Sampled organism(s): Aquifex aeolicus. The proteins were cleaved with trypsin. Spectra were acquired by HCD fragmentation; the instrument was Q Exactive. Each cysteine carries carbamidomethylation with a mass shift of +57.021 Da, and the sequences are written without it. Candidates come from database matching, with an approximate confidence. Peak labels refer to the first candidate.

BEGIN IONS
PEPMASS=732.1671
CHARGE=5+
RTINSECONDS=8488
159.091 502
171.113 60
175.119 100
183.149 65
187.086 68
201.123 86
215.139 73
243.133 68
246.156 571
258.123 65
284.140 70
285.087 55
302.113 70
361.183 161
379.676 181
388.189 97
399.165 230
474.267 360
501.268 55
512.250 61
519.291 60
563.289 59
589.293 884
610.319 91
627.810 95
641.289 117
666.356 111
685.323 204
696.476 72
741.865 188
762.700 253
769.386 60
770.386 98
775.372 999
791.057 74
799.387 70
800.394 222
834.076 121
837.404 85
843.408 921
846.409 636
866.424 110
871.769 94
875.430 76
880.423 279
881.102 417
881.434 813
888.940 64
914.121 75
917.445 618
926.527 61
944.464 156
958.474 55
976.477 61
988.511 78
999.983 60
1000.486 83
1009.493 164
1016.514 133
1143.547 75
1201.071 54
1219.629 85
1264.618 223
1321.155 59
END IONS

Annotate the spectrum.
  175.119 y1 +R
  246.156 y2 +A
  361.183 y3 +D
  474.267 y4 +I
  589.293 y5 +D
  775.372 y6 +W
  388.189 y6 2+
  846.409 y7 +A
  917.445 y8 +A
  1016.514 y9 +V
  501.268 b5
  988.511 b10
  563.289 b11 2+ +H
  627.810 b12 2+ +E
  685.323 b13 2+ +D
  741.865 b14 2+ +I
  880.423 b17 2+ +GGY
  944.464 b18 2+ +K
  1143.547 b21 2+ +PWD
  762.700 b21 3+
  800.394 b22 3+ +I
  1264.618 b23 2+ +E
  843.408 b23 3+
  1321.155 b24 2+ +I
  881.102 b24 3+
  914.121 b25 3+ +V
  379.676 y6-NH3 2+
  171.113 internal-GL
  201.123 internal-TV
  215.139 internal-IE-CO
  243.133 internal-IE
  258.123 internal-AW
  284.140 internal-PW
  302.113 internal-WD
  399.165 internal-PWD
  512.250 internal-PWDI
  641.289 internal-PWDIE
  159.091 immonium W
  881.434 b24 3+ isotope

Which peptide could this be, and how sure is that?
KGTVDVSGLMHEDIGGYKPWDIEIVAAWDIDAR [very high]

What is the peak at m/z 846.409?
m/z 846.409: y7, the last 7 residues (AWDIDAR), charge 1+.